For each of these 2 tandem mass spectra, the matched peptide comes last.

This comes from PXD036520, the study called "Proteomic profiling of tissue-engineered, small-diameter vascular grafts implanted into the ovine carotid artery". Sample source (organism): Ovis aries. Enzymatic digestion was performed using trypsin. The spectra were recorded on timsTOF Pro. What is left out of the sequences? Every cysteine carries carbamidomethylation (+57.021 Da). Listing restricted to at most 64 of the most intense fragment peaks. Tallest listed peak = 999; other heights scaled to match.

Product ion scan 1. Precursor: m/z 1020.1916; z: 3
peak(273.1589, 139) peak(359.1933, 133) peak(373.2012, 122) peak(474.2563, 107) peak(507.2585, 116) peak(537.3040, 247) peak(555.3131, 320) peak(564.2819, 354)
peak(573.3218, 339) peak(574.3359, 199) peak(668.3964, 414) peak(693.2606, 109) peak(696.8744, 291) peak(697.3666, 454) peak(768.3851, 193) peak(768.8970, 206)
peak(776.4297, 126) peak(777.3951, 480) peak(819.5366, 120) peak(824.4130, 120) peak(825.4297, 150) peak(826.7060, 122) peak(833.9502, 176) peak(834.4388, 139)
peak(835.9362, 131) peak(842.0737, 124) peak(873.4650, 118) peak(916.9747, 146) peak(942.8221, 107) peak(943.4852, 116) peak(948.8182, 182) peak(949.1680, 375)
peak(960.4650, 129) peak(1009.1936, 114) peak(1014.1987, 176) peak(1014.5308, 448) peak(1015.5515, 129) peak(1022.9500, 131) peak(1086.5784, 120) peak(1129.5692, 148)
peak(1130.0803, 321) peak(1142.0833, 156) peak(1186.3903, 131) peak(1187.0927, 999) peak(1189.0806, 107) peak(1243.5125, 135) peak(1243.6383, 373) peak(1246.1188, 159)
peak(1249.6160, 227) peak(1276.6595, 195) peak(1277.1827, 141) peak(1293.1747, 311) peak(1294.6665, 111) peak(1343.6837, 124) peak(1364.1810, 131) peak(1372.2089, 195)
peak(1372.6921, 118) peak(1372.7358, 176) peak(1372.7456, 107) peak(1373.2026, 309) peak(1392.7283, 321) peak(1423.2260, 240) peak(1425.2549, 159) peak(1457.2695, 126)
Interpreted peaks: 359.1933 internal TGTV, 373.2012 b4+, 474.2563 b5+, 507.2585 y4+, 555.3131 b6-H2O+, 564.2819 y5+, 573.3218 b6+, 668.3964 b7-H2O+, 696.8744 y13++, 768.3851 b16-H2O++, 776.4297 y7+, 777.3951 b16++, 833.9502 b17++, 873.4650 b18-H2O++, 948.8182 y28+++, 1014.1987 parent-H2O+++, 1014.5308 parent-NH3+++, 1129.5692 y22++, 1130.0803 y22++ M+1, 1142.0833 b23++, 1187.0927 y23++, 1243.6383 y24++, 1276.6595 b26++, 1293.1747 y25++, 1343.6837 y26++, 1372.2089 y27++, 1392.7283 y13+
Putative peptide: TLTGTVIDSGDGVTHVIPVAEGYVIGSCIK 0.90

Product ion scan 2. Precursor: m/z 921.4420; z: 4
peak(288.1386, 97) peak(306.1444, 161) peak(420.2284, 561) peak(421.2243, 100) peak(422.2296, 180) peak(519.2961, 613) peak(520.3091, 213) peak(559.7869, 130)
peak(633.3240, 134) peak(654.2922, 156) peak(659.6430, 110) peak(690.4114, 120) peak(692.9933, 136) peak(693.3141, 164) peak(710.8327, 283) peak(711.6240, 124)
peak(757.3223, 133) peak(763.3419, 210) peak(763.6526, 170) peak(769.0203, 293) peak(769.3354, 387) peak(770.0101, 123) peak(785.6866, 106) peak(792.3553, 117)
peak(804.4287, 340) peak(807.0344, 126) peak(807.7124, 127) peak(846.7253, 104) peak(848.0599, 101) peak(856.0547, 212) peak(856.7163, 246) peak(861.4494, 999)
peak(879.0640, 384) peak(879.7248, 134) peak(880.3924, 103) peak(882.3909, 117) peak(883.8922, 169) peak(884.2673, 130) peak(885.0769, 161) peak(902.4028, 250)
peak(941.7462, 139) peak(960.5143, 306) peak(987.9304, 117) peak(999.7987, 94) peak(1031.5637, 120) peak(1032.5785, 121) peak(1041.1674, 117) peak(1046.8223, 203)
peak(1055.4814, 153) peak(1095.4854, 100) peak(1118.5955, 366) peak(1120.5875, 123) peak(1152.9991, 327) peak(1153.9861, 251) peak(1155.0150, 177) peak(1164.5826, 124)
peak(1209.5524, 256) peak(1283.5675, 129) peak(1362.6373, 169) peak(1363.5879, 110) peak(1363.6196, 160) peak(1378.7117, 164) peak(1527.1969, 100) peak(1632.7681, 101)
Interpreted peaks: 306.1444 internal FSA, 420.2284 y3+, 422.2296 y8-H2O++, 519.2961 y4+, 559.7869 y11++, 633.3240 y12++, 654.2922 b11++, 710.8327 b12++, 804.4287 y7+, 861.4494 y8+, 882.3909 b15++, 960.5143 y9+, 987.9304 b17++, 1031.5637 y10+, 1055.4814 b29+++, 1095.4854 b19++, 1118.5955 y11+, 1152.9991 b20++, 1209.5524 b21++
Putative peptide: ALENDPDCRHVIPMDPNTNDLFSAVGDGIVLCK 0.90